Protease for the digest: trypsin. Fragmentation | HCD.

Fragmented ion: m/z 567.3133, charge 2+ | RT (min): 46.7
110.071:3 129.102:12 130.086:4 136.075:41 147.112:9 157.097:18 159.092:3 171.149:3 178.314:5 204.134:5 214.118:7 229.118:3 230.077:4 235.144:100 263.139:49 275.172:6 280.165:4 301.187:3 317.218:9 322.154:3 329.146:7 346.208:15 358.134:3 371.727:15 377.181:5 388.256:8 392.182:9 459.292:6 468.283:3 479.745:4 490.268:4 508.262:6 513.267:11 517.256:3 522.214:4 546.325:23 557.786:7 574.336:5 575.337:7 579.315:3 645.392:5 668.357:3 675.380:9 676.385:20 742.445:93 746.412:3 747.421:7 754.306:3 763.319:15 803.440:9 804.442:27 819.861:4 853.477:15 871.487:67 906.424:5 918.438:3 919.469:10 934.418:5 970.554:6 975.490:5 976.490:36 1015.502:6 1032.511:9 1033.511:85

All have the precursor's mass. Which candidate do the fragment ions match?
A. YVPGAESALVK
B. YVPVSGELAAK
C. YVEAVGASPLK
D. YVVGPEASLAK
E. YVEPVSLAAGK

E, sequence YVEPVSLAAGK. How many b and y ions match? 4 for A, 5 for B, 7 for C, 4 for D and 13 for E.

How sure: confident
Fragment matches: y1 = 147.112, y2 = 204.134, y3 = 275.172, y4 = 346.208, y5 = 459.292, y6 = 546.325, y7 = 645.392, y8 = 742.445, y8 2+ = 371.727, y9 = 871.487, y10 = 970.554, b2 = 263.139, b3 = 392.182, y1-H2O = 129.102, y1-NH3 = 130.086, y9-H2O = 853.477, a2 = 235.144, internal-VE = 229.118, internal-PVSLA = 468.283, immonium Y = 136.075